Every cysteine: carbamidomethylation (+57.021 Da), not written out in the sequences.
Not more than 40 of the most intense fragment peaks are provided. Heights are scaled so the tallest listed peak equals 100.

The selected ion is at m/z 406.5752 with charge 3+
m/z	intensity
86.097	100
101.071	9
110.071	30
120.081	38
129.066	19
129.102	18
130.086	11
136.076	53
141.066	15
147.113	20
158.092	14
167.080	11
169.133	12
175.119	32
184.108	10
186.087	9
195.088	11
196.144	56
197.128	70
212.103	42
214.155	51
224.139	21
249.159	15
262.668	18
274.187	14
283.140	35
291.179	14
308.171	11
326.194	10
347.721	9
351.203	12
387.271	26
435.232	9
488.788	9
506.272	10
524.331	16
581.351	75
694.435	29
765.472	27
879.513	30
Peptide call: QLPNALGHLVR
Confidence in the match: firm
Modified residues: none | Molecular formula: C54H92N18O14 | Mass error: -0.2 ppm | Explained intensity: 66% | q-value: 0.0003 | Precursor neutral mass: 1216.704 Da
Peak labels:
- 175.119: y1 +R
- 274.187: y2 +V
- 387.271: y3 +L
- 524.331: y4 +H
- 262.668: y4++
- 581.351: y5 +G
- 291.179: y5++
- 694.435: y6 +L
- 347.721: y6++
- 765.472: y7 +A
- 879.513: y8 +N
- 488.788: y9++ +P
- 326.194: y9+++
- 158.092: y1-NH3
- 224.139: b2-H2O
- 435.232: b4-H2O
- 506.272: b5-H2O
- 101.071: a1
- 214.155: a2
- 184.108: int PN-CO
- 186.087: int NA
- 195.088: int GH
- 212.103: int PN
- 283.140: int PNA
- 308.171: int LGH
- 86.097: Imm-L/I
- 110.071: Imm-H

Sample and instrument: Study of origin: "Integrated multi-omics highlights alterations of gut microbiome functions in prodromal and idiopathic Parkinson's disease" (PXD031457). The proteins were cleaved with trypsin. The instrument used was Q Exactive HF.